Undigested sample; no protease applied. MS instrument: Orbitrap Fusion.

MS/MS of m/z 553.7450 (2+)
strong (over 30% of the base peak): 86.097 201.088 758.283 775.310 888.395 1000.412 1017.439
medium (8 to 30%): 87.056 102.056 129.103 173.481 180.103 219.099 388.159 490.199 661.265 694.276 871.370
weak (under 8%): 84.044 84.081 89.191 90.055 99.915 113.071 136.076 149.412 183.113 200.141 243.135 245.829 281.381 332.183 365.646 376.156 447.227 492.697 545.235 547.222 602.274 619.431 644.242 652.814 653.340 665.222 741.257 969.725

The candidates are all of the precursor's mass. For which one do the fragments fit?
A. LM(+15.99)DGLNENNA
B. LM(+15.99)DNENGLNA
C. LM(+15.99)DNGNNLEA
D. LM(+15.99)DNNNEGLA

Option C.

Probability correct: 0.99
Assignments: 888.395 (b_8), 1017.439 (b_9), 1000.412 (b_9-NH3), 86.097 (imm. L/I), 775.310 (b_7), 201.088 (y_2-H2O), 758.283 (b_7-NH3), 871.370 (b_8-NH3), 102.056 (imm. E), 219.099 (y_2), 661.265 (b_6), 87.056 (imm. N), 490.199 (b_4), 90.055 (y_1), 84.044 (imm. E-H2O), 545.235 (parent-NH3(2+)), 243.135 (int. LE), 547.222 (b_5), 644.242 (b_6-NH3), 376.156 (b_3), 332.183 (y_3)